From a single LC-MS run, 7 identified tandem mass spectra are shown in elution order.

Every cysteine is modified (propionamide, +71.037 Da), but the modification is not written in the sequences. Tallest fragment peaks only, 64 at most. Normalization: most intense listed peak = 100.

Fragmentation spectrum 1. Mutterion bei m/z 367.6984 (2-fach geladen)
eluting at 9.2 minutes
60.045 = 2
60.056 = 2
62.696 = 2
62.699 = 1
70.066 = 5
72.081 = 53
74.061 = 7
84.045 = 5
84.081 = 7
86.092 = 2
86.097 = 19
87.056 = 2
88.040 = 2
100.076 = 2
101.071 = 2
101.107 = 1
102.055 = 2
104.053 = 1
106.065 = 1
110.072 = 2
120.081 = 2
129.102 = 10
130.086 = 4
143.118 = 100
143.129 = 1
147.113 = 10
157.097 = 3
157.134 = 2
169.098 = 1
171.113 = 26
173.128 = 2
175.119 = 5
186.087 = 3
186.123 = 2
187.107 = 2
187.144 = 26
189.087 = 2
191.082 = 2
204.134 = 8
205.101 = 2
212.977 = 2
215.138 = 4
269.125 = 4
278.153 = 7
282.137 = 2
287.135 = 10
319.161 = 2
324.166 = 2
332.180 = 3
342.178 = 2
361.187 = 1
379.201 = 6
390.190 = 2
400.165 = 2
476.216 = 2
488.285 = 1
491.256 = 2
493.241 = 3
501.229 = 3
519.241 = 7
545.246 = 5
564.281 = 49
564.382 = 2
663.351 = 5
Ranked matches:
* AVANTMK (secure, 99%)
Fragment matches:
60.045 = 2 ?
60.056 = 2 ?
62.696 = 2 ?
62.699 = 1 ?
70.066 = 5 ?
72.081 = 53 imm(V)
74.061 = 7 imm(T)
84.045 = 5 ?
84.081 = 7 imm(K-NH3)
86.092 = 2 ?
86.097 = 19 ?
87.056 = 2 imm(N)
88.040 = 2 ?
100.076 = 2 ?
101.071 = 2 ?
101.107 = 1 imm(K)
102.055 = 2 ?
104.053 = 1 imm(M)
106.065 = 1 ?
110.072 = 2 ?
120.081 = 2 ?
129.102 = 10 y1-H2O
130.086 = 4 y1-NH3
143.118 = 100 a2
143.129 = 1 ?
147.113 = 10 y1
157.097 = 3 ?
157.134 = 2 ?
169.098 = 1 ?
171.113 = 26 b2
173.128 = 2 ?
175.119 = 5 ?
186.087 = 3 int(AN)
186.123 = 2 ?
187.107 = 2 ?
187.144 = 26 ?
189.087 = 2 ?
191.082 = 2 ?
204.134 = 8 ?
205.101 = 2 ?
212.977 = 2 ?
215.138 = 4 ?
269.125 = 4 int(ANT-H2O)
278.153 = 7 y2
282.137 = 2 ?
287.135 = 10 int(ANT)
319.161 = 2 ?
324.166 = 2 ?
332.180 = 3 y6 2+
342.178 = 2 ?
361.187 = 1 y3-H2O
379.201 = 6 y3
390.190 = 2 ?
400.165 = 2 ?
476.216 = 2 y4-NH3
488.285 = 1 ?
491.256 = 2 ?
493.241 = 3 y4
501.229 = 3 ?
519.241 = 7 ?
545.246 = 5 ?
564.281 = 49 y5
564.382 = 2 ?
663.351 = 5 y6

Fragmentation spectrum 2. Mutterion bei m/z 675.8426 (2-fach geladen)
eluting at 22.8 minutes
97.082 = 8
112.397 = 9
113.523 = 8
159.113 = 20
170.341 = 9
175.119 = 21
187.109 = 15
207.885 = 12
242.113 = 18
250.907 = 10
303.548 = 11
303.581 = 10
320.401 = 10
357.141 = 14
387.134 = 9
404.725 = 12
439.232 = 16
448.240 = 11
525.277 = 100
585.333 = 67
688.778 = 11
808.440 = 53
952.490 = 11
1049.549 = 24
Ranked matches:
* SVDPGSPAAHSGLR (probable, 90%)
Fragment matches:
97.082 = 8 ?
112.397 = 9 ?
113.523 = 8 ?
159.113 = 20 a2
170.341 = 9 ?
175.119 = 21 y1
187.109 = 15 b2
207.885 = 12 ?
242.113 = 18 int(PGS)
250.907 = 10 ?
303.548 = 11 ?
303.581 = 10 ?
320.401 = 10 ?
357.141 = 14 int(DPGS)
387.134 = 9 ?
404.725 = 12 y8 2+
439.232 = 16 y9-H2O 2+
448.240 = 11 y9 2+
525.277 = 100 y11 2+
585.333 = 67 ?
688.778 = 11 ?
808.440 = 53 y8
952.490 = 11 y10
1049.549 = 24 y11

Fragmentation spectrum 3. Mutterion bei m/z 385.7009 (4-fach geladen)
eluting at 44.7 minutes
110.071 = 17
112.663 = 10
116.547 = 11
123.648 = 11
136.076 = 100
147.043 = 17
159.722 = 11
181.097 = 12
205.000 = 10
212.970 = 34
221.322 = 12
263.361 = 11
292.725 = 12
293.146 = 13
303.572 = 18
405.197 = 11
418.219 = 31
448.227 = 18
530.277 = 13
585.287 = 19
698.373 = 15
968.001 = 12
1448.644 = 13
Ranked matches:
* YQATQLHLHWSR (probable, 90%)
Fragment matches:
110.071 = 17 imm(H)
112.663 = 10 ?
116.547 = 11 ?
123.648 = 11 ?
136.076 = 100 imm(Y)
147.043 = 17 ?
159.722 = 11 ?
181.097 = 12 ?
205.000 = 10 ?
212.970 = 34 ?
221.322 = 12 ?
263.361 = 11 ?
292.725 = 12 ?
293.146 = 13 y4 2+
303.572 = 18 ?
405.197 = 11 ?
418.219 = 31 y6 2+
448.227 = 18 y3
530.277 = 13 y8-NH3 2+
585.287 = 19 y4
698.373 = 15 y5
968.001 = 12 ?
1448.644 = 13 ?

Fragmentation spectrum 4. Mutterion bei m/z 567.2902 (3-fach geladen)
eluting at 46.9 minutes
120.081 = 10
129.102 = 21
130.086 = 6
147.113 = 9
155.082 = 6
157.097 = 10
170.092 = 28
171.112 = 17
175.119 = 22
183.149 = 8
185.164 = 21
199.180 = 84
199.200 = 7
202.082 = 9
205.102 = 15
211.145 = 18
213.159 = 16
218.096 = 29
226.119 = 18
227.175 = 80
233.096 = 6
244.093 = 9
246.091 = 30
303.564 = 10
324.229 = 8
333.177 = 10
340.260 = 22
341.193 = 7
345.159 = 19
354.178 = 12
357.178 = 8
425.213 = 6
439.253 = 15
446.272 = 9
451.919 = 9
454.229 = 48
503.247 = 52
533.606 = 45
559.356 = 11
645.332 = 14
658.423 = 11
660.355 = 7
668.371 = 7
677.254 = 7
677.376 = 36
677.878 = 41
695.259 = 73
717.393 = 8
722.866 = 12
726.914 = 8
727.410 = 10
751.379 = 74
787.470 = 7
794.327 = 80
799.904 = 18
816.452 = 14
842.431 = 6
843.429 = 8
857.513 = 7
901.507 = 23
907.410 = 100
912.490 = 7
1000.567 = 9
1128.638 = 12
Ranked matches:
* TPGNDRFPGLNENLR (probable, 90%)
Fragment matches:
120.081 = 10 imm(F)
129.102 = 21 ?
130.086 = 6 ?
147.113 = 9 ?
155.082 = 6 ?
157.097 = 10 ?
170.092 = 28 ?
171.112 = 17 a2
175.119 = 22 y1
183.149 = 8 ?
185.164 = 21 ?
199.180 = 84 ?
199.200 = 7 ?
202.082 = 9 ?
205.102 = 15 ?
211.145 = 18 ?
213.159 = 16 ?
218.096 = 29 ?
226.119 = 18 ?
227.175 = 80 ?
233.096 = 6 ?
244.093 = 9 ?
246.091 = 30 ?
303.564 = 10 ?
324.229 = 8 ?
333.177 = 10 ?
340.260 = 22 ?
341.193 = 7 ?
345.159 = 19 ?
354.178 = 12 ?
357.178 = 8 ?
425.213 = 6 ?
439.253 = 15 ?
446.272 = 9 ?
451.919 = 9 ?
454.229 = 48 ?
503.247 = 52 ?
533.606 = 45 y14 3+
559.356 = 11 ?
645.332 = 14 y5
658.423 = 11 ?
660.355 = 7 ?
668.371 = 7 ?
677.254 = 7 ?
677.376 = 36 ?
677.878 = 41 ?
695.259 = 73 ?
717.393 = 8 ?
722.866 = 12 y12 2+
726.914 = 8 ?
727.410 = 10 ?
751.379 = 74 y13 2+
787.470 = 7 ?
794.327 = 80 ?
799.904 = 18 y14 2+
816.452 = 14 ?
842.431 = 6 ?
843.429 = 8 ?
857.513 = 7 ?
901.507 = 23 ?
907.410 = 100 ?
912.490 = 7 y8
1000.567 = 9 ?
1128.638 = 12 ?
Further peaks fit a co-eluting peptide: NMVPQQALVVREGEK [z=3] - 147.113 -> y1 | 246.091 -> b2 | 333.177 -> y3 | 345.159 -> b3 | 717.393 -> y6 | 816.452 -> y7 | 1128.638 -> y10

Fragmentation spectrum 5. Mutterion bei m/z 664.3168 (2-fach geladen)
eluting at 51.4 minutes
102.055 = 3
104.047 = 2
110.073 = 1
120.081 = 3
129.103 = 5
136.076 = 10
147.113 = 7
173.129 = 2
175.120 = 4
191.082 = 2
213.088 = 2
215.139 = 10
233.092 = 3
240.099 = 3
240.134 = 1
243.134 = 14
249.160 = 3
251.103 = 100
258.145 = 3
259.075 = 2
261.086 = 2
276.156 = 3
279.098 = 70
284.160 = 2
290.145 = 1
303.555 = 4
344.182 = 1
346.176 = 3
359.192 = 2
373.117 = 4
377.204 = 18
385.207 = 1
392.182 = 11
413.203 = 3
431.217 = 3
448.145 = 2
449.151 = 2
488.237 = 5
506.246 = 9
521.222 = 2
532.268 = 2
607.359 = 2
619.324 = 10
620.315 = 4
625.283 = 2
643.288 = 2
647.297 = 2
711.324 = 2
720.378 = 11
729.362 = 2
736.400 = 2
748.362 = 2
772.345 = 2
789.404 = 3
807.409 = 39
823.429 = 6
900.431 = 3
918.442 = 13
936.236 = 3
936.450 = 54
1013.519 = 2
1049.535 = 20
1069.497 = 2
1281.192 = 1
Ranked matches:
* DYIESTLETEK (secure, 99%)
Fragment matches:
102.055 = 3 imm(E)
104.047 = 2 ?
110.073 = 1 ?
120.081 = 3 ?
129.103 = 5 y1-H2O
136.076 = 10 imm(Y)
147.113 = 7 y1
173.129 = 2 ?
175.120 = 4 ?
191.082 = 2 ?
213.088 = 2 ?
215.139 = 10 int(TL)
233.092 = 3 ?
240.099 = 3 ?
240.134 = 1 ?
243.134 = 14 int(IE)
249.160 = 3 ?
251.103 = 100 a2
258.145 = 3 y2-H2O
259.075 = 2 ?
261.086 = 2 b2-H2O
276.156 = 3 y2
279.098 = 70 b2
284.160 = 2 ?
290.145 = 1 ?
303.555 = 4 ?
344.182 = 1 int(TLE)
346.176 = 3 ?
359.192 = 2 y3-H2O
373.117 = 4 ?
377.204 = 18 y3
385.207 = 1 ?
392.182 = 11 b3
413.203 = 3 ?
431.217 = 3 int(IEST)
448.145 = 2 ?
449.151 = 2 ?
488.237 = 5 y4-H2O
506.246 = 9 y4
521.222 = 2 b4
532.268 = 2 ?
607.359 = 2 ?
619.324 = 10 y5
620.315 = 4 ?
625.283 = 2 ?
643.288 = 2 ?
647.297 = 2 ?
711.324 = 2 ?
720.378 = 11 y6
729.362 = 2 ?
736.400 = 2 ?
748.362 = 2 ?
772.345 = 2 ?
789.404 = 3 y7-H2O
807.409 = 39 y7
823.429 = 6 ?
900.431 = 3 ?
918.442 = 13 y8-H2O
936.236 = 3 ?
936.450 = 54 y8
1013.519 = 2 ?
1049.535 = 20 y9
1069.497 = 2 ?
1281.192 = 1 ?

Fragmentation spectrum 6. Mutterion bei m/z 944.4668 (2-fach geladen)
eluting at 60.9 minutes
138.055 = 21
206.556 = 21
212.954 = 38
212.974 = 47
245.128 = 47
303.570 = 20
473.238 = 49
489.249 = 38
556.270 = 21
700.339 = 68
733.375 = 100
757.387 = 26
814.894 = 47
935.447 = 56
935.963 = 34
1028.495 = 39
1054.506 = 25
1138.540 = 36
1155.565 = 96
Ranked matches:
* KSMAASGNLGHTPFIDEL (probable, 90%)
Fragment matches:
138.055 = 21 ?
206.556 = 21 ?
212.954 = 38 ?
212.974 = 47 ?
245.128 = 47 int(PF)
303.570 = 20 ?
473.238 = 49 int(PFID)
489.249 = 38 b5
556.270 = 21 ?
700.339 = 68 b14 2+
733.375 = 100 y6
757.387 = 26 ?
814.894 = 47 ?
935.447 = 56 prec-H2O 2+
935.963 = 34 prec-NH3 2+
1028.495 = 39 y9
1054.506 = 25 b11
1138.540 = 36 b12-NH3
1155.565 = 96 b12

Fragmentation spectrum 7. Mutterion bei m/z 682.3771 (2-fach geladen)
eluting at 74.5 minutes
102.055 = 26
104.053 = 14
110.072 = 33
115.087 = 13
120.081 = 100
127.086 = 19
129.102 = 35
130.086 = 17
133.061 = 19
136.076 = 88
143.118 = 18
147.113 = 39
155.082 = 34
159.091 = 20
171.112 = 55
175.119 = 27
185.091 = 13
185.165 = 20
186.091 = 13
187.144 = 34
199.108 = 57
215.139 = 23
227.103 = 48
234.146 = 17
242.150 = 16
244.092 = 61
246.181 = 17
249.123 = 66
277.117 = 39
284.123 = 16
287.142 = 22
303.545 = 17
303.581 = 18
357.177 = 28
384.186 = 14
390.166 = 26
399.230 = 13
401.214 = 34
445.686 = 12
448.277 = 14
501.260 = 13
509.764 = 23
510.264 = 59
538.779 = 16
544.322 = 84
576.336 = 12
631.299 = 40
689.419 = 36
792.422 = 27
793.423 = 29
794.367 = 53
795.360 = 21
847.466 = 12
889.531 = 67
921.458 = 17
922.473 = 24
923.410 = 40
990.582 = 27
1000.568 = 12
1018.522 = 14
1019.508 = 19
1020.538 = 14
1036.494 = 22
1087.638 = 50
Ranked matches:
* FEPTSILQTLSK (secure, 99%)
Fragment matches:
102.055 = 26 imm(E)
104.053 = 14 ?
110.072 = 33 ?
115.087 = 13 ?
120.081 = 100 imm(F)
127.086 = 19 ?
129.102 = 35 y1-H2O
130.086 = 17 y1-NH3
133.061 = 19 ?
136.076 = 88 ?
143.118 = 18 ?
147.113 = 39 y1
155.082 = 34 ?
159.091 = 20 ?
171.112 = 55 ?
175.119 = 27 ?
185.091 = 13 ?
185.165 = 20 ?
186.091 = 13 ?
187.144 = 34 ?
199.108 = 57 ?
215.139 = 23 ?
227.103 = 48 ?
234.146 = 17 y2
242.150 = 16 ?
244.092 = 61 ?
246.181 = 17 ?
249.123 = 66 a2
277.117 = 39 b2
284.123 = 16 ?
287.142 = 22 ?
303.545 = 17 ?
303.581 = 18 ?
357.177 = 28 ?
384.186 = 14 ?
390.166 = 26 ?
399.230 = 13 ?
401.214 = 34 ?
445.686 = 12 ?
448.277 = 14 y4
501.260 = 13 ?
509.764 = 23 ?
510.264 = 59 ?
538.779 = 16 ?
544.322 = 84 y10 2+
576.336 = 12 y5
631.299 = 40 ?
689.419 = 36 y6
792.422 = 27 ?
793.423 = 29 ?
794.367 = 53 ?
795.360 = 21 ?
847.466 = 12 ?
889.531 = 67 y8
921.458 = 17 ?
922.473 = 24 ?
923.410 = 40 ?
990.582 = 27 y9
1000.568 = 12 ?
1018.522 = 14 ?
1019.508 = 19 ?
1020.538 = 14 ?
1036.494 = 22 ?
1087.638 = 50 y10

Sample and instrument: Organism: Bos taurus. Conditions of this sample: strain: German Holstein; material: kidney cortex and medulla; medium: total mixed ration, 15% crude protein. Proteins were proteolysed with trypsin. The measurements were made on Q Exactive HF.